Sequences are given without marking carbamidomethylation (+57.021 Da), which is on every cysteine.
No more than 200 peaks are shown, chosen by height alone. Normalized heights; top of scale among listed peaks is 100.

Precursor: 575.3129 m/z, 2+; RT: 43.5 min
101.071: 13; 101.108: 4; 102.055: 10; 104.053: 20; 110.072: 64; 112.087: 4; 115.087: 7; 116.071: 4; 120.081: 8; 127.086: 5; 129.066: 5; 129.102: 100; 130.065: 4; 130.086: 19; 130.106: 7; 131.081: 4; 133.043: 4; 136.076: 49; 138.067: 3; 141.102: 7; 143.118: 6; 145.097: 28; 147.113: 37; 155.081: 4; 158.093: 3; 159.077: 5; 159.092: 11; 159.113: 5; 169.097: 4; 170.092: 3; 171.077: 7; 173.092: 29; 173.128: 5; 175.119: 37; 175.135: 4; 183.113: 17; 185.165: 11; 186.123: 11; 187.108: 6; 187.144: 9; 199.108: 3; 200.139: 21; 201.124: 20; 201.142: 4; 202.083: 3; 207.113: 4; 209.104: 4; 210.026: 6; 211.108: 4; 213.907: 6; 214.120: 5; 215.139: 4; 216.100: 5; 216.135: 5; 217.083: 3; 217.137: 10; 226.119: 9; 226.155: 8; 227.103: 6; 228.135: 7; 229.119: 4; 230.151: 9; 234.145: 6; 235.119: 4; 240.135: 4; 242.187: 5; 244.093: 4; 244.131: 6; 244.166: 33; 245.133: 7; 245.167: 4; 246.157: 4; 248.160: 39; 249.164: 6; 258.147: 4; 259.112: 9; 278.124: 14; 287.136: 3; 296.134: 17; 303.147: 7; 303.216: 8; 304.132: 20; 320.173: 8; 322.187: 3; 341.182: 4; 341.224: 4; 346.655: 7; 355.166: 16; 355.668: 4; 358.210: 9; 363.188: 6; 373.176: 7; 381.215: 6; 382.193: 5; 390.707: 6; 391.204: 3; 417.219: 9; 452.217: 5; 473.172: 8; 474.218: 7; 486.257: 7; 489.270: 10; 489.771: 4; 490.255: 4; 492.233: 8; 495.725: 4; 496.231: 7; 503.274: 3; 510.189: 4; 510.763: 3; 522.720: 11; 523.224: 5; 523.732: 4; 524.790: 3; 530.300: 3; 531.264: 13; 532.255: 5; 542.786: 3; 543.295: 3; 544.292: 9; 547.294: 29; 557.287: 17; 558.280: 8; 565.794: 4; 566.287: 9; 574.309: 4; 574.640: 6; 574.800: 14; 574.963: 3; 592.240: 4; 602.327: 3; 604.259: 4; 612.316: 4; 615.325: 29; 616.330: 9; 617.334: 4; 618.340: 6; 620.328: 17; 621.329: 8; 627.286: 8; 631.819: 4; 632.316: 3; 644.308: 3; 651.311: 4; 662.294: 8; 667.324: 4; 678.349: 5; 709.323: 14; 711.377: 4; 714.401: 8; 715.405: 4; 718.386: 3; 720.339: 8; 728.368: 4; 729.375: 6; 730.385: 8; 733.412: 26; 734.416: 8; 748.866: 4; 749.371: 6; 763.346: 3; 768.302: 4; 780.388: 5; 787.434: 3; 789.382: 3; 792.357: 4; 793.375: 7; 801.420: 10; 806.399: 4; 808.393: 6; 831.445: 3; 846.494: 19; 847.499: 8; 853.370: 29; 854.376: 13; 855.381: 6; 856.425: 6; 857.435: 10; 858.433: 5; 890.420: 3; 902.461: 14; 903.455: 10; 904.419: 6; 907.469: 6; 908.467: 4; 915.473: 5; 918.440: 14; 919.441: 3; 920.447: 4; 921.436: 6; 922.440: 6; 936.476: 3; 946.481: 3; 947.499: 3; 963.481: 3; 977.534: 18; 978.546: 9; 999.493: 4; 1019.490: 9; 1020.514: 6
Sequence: TAMLLKEDTK (high)
Molecular formula: C49H88N12O17S
Error: +0.1 ppm
Matched intensity: 29%
Backbone bonds with an ion: 9 of 9
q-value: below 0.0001
Neutral mass: 1148.611 Da
Order taken from the database: none
Labelled peaks: y1-H2O = 129.102; y2 = 248.160; y1 = 147.113; b2 = 173.092; a2 = 145.097; y6 = 733.412; imm(M) = 104.053; b3 = 304.132; y1-NH3 = 130.086; y7 = 846.494; y8 = 977.534; y5 = 620.328; b8 = 902.461; imm(E) = 102.055; y8++ = 489.270; y2-H2O = 230.151; b4 = 417.219; y4 = 492.233; y6 M+1 = 734.416; y7 M+1 = 847.499; y5 M+1 = 621.329; y1-H2O M+1 = 130.106; y4-H2O = 474.218; LKED internal = 486.257; y3 = 363.188; y2 M+1 = 249.164; b2-H2O = 155.081; imm(K) = 101.108; y8++ M+1 = 489.771; b7 = 787.434; y9++ = 524.790; b5 = 530.300

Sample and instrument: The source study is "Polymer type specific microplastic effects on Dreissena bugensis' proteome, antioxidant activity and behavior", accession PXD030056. The material is from Dreissena rostriformis bugensis. Proteins were cut into peptides with trypsin. Measurements were performed with Q Exactive HF-X as the instrument.